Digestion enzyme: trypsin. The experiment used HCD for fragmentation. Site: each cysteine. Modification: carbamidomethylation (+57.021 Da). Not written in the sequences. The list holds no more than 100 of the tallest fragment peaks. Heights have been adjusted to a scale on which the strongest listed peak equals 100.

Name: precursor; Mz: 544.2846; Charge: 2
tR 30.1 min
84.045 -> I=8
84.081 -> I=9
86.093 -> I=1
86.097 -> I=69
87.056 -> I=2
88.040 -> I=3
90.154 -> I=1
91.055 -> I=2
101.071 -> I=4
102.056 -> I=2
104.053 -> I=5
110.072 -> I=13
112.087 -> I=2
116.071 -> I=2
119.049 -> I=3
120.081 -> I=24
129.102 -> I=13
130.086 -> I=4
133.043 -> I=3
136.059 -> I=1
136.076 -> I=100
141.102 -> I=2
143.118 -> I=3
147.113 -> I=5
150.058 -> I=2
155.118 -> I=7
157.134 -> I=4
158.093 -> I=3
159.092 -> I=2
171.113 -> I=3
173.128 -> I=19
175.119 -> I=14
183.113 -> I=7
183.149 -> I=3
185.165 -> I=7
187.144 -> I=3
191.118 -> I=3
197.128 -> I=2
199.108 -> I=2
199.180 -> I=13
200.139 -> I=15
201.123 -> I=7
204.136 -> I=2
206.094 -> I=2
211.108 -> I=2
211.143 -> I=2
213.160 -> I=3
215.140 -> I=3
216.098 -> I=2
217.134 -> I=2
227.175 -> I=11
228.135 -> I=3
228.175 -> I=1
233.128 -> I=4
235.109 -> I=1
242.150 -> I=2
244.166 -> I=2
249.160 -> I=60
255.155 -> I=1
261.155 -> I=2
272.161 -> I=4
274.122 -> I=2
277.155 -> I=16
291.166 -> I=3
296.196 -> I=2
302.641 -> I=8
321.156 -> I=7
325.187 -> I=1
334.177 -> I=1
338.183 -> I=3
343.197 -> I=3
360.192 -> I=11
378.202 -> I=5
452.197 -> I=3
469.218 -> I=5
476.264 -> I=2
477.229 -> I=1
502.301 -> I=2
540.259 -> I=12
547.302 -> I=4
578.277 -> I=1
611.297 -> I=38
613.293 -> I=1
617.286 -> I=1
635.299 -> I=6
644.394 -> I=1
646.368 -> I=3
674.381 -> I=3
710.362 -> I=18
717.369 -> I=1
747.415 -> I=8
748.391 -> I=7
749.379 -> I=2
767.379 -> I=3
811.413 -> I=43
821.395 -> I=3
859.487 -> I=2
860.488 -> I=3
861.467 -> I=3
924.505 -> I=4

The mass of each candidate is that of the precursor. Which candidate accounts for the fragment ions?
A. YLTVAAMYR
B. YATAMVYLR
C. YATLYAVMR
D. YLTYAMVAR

A, namely YLTVAAMYR. Ion types: b and y; matched: 10 for A, 3 for B, 4 for C and 8 for D.

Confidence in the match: 99%
Ions assigned:
| m/z | ion |
|---|---|
| 136.076 | Imm-Y |
| 86.097 | Imm-L/I |
| 249.160 | a2 |
| 811.413 | y7 |
| 611.297 | y5 |
| 173.128 | internal-TV-CO |
| 710.362 | y6 |
| 277.155 | b2 |
| 175.119 | y1 |
| 540.259 | y4 |
| 360.192 | b3-H2O |
| 201.123 | internal-TV |
| 183.113 | internal-TV-H2O |
| 321.156 | y2-NH3 |
| 469.218 | y3 |
| 378.202 | b3 |
| 104.053 | Imm-M |
| 924.505 | y8 |
| 272.161 | internal-TVA |
| 452.197 | y3-NH3 |
| 215.140 | internal-LT |
| 343.197 | internal-TVAA |
| 158.093 | y1-NH3 |
| 338.183 | y2 |
| 187.144 | internal-LT-CO |
| 143.118 | internal-VA-CO |
| 171.113 | internal-VA |
| 112.087 | Imm-R-NH3 |
| 242.150 | internal-VAA |
| 197.128 | internal-LT-H2O |
| 274.122 | internal-AAM |